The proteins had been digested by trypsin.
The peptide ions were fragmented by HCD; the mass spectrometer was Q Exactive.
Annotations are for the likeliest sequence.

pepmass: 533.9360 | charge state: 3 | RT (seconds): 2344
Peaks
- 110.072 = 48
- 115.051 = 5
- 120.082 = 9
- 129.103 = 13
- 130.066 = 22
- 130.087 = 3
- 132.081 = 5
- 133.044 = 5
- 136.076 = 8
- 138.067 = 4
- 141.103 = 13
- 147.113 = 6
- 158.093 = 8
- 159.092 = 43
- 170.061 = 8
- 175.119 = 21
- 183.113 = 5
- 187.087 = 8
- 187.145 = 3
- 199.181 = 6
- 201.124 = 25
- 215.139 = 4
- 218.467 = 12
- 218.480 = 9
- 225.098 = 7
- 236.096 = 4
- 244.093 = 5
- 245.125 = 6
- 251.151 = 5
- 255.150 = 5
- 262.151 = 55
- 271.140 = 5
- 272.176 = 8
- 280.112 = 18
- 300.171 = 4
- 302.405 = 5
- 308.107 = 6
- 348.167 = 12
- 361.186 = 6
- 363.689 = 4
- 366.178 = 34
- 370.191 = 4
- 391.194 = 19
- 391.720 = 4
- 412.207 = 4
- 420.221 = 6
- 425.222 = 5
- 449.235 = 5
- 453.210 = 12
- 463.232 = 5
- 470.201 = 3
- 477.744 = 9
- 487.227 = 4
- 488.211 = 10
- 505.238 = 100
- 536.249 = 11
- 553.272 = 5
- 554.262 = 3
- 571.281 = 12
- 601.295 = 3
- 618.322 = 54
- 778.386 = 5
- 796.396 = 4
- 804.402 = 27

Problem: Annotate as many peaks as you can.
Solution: 110.072 immonium H, 158.093 y1-NH3, 159.092 immonium W, 175.119 y1, 201.124 a2, 225.098 int(HS), 244.093 int(NE), 245.125 y2-NH3, 251.151 int(LH), 262.151 y2, 272.176 int(WL-CO), 300.171 int(WL), 348.167 b3-H2O, 366.178 b3, 391.194 y3, 453.210 b4, 487.227 y4-H2O, 488.211 y4-NH3, 505.238 y4, 536.249 b5-H2O, 554.262 b5, 601.295 y5-NH3, 618.322 y5, 778.386 b6-H2O, 796.396 b6, 804.402 y6

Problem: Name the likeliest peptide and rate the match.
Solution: DLHSTK[+114.0429]WLNESR, near certain

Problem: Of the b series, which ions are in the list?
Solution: b3, b4, b5 and b6.

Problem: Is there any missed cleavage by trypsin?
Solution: There are none.

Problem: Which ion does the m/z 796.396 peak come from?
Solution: The ion b6 gives the peak at m/z 796.396; it corresponds to the first 6 residues (DLHSTK), charge 1+.